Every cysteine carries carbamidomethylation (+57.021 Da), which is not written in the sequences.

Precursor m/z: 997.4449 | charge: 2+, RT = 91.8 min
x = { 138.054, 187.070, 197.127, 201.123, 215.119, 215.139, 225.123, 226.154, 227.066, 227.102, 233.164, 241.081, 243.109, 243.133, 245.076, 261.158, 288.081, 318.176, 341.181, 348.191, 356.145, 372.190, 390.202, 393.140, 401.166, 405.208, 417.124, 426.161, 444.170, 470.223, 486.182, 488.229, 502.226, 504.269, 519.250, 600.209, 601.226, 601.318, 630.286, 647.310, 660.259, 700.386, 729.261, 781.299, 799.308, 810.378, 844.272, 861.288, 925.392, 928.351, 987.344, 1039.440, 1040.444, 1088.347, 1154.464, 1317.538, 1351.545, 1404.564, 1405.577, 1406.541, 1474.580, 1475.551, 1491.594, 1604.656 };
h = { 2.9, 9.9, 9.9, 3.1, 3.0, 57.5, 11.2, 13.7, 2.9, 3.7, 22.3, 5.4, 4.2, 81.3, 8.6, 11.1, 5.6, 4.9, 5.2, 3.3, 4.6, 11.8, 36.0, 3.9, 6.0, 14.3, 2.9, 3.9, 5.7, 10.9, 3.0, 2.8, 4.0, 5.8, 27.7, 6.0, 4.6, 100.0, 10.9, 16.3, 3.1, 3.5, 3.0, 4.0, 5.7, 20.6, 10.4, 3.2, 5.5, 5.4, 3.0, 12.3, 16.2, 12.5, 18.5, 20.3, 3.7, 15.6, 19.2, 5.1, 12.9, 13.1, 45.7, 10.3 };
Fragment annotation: int(IS) = 201.123 | a2 = 215.139 | b2-H2O = 225.123 | int(QN) = 243.109 | b2 = 243.133 | y2 = 261.158 | y3 = 318.176 | int(FIS) = 348.191 | b3-H2O = 372.190 | b3 = 390.202 | int(YDN) = 393.140 | y4 = 405.208 | y5-NH3 = 502.226 | y5 = 519.250 | y6-NH3 = 630.286 | y6 = 647.310 | y7 = 810.378 | y8 = 925.392 | y9 = 1039.440 | y10 = 1154.464 | y11 = 1317.538 | y12 = 1404.564 | y12 13C = 1405.577 | y13-NH3 = 1474.580 | y13 = 1491.594
Call: ELFISSYDNDYQNSGNK
ID confidence: very strong
Mods: none | Chemical formula: C86H124N22O33 | Theoretical neutral mass: 1992.8701 Da | Precursor error: +2.6 ppm | Bond coverage: 14 of 16 | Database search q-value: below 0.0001 | Observed mass: 1992.875 Da

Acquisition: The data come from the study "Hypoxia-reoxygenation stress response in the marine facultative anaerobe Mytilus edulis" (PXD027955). Taxonomy: Mytilus edulis. Conditions of this sample: material: digestive gland mitochondria; extract: phosphoprotein enrichment; treatment: normoxic control. The sample was digested using trypsin. For these measurements the instrument was Q Exactive.